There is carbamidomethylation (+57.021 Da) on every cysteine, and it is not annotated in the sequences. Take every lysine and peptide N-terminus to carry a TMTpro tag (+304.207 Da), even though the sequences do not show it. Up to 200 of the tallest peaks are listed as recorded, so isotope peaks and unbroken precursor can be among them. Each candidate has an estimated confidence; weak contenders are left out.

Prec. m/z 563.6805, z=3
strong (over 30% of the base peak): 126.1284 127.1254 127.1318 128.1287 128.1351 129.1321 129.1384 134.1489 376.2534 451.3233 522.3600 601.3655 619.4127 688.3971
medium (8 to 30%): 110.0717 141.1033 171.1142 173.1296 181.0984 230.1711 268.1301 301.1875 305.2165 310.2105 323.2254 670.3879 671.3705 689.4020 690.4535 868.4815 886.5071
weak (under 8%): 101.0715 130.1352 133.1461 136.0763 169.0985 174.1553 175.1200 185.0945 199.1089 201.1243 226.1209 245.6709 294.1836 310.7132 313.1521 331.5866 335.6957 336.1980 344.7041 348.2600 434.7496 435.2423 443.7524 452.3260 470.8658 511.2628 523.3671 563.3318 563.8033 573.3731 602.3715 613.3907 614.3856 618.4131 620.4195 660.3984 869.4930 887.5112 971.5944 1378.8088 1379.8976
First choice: APQSPTLAPAK [confident, 99%]
Monoisotopic mass: 1688.0118 Da | Precursor error: +4.7 ppm | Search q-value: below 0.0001 | Protein match: Coxsackievirus and adenovirus receptor homolog (Cxadr, P97792) | Residues: 329-339 | Order taken from the database: P2-Q3, P5-T6
Assigned peaks: 126.1284: tag reporter | 129.1321: tag reporter | 128.1287: tag reporter | 134.1489: tag reporter | 129.1384: tag reporter | 127.1318: tag reporter | 128.1351: tag reporter | 127.1254: tag reporter | 619.4127: y3 | 376.2534: b1 | 688.3971: b4 | 451.3233: y1 | 601.3655: b3 | 522.3600: y2 | 310.2105: y3++ | 181.0984: int. PT-H2O | 690.4535: y4 | 868.4815: b6-H2O | 670.3879: b4-H2O | 305.2165: cleaved tag | 886.5071: b6 | 171.1142: int. PT-CO | 689.4020: b4 isotope | 141.1033: int. AP-CO | 671.3705: b4-NH3 | 130.1352: tag reporter | 348.2600: a1 | 169.0985: int. AP | 199.1089: int. PT | 573.3731: a3 | 620.4195: y3 isotope | 452.3260: y1 isotope | 602.3715: b3 isotope | 313.1521: int. PQS | 310.7132: y3++ isotope | 523.3671: y2 isotope | 133.1461: tag reporter | 226.1209: int. PQ | 887.5112: b6 isotope | 185.0945: int. SP | 101.0715: immonium Q

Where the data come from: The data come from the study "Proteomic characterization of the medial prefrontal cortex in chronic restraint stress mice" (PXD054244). Organism: Mus musculus. Sample conditions: material: medial prefrontal cortex. Digestion: trypsin. The spectra were recorded on Orbitrap Fusion Lumos.